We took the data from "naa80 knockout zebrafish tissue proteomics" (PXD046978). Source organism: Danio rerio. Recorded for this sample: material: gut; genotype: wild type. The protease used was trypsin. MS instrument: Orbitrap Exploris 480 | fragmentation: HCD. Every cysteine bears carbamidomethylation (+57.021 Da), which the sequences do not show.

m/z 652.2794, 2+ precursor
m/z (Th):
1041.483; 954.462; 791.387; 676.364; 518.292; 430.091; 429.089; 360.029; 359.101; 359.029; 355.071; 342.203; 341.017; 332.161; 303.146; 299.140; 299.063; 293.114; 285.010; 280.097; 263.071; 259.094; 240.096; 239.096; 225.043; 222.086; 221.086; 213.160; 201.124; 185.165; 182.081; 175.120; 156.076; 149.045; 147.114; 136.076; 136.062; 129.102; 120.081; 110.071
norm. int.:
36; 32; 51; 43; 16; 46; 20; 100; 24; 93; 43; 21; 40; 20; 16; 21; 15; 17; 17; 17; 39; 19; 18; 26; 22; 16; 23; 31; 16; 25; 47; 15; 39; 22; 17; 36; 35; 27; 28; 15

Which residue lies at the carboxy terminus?
Arginine (R).

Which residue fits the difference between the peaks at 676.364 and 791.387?
Measured gap 115.023 versus residue mass 115.027: a match to aspartate (D).

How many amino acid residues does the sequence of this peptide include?
It contains 11 residues.

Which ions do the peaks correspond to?
791.39	y7
676.36	y6
263.07	b2
136.08	imm Y
1041.48	y9
954.46	y8
518.29	y4
175.12	y1

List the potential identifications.
M(ox)DSYDSALTER [firm]

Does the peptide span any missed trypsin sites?
No missed sites.

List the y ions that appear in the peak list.
y1, y4, y6, y7, y8 and y9.